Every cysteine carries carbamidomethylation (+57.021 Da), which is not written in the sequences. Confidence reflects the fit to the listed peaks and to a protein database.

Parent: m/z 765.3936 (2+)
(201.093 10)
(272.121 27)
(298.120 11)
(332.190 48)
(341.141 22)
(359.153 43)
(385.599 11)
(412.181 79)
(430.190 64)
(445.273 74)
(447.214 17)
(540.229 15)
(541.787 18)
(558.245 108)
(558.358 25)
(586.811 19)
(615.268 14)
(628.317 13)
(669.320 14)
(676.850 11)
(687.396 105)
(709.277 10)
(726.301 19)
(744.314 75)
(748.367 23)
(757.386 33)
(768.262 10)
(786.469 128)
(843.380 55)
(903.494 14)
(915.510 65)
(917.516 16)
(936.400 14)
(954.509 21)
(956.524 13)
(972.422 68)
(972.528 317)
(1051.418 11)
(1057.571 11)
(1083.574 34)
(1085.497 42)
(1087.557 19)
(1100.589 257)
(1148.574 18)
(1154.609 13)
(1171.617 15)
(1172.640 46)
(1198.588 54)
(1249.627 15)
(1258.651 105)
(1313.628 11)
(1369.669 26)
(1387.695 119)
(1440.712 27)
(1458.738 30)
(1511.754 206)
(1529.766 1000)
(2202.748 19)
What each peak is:
332.19 → y3 +NAK
445.27 → y4 +L
558.36 → y5 +I
687.40 → y6 +E
786.47 → y7 +V
915.51 → y8 +E
972.53 → y9 +G
1100.59 → y10 +Q
1171.62 → y11 +A
1258.65 → y12 +S
1387.70 → y13 +E
1458.74 → y14 +A
272.12 → b3 +AAE
359.15 → b4 +S
430.19 → b5 +A
558.25 → b6 +Q
615.27 → b7 +G
744.31 → b8 +E
843.38 → b9 +V
972.42 → b10 +E
1085.50 → b11 +I
1198.59 → b12 +L
954.51 → y9-H2O
1083.57 → y10-NH3
541.79 → y10-H2O++
1154.61 → y11-NH3
1369.67 → y13-H2O
1440.71 → y14-H2O
341.14 → b4-H2O
412.18 → b5-H2O
540.23 → b6-H2O
726.30 → b8-H2O
1529.77 → p
Top hit: AAESAQGEVEILNAK [firm, 99%]
Precursor error: -0.4 ppm
Matched intensity: 84%
Backbone bonds with an ion: 12 of 14
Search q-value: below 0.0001
Organism: Periconia digitata
Residues whose order the peaks leave open: N13-K15

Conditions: The sample was prepared from Periconia digitata. Conditions of this sample: strain: Y3 (CNCM I-4278); material: mycelium. The digest was prepared with trypsin. Instrument | timsTOF Pro.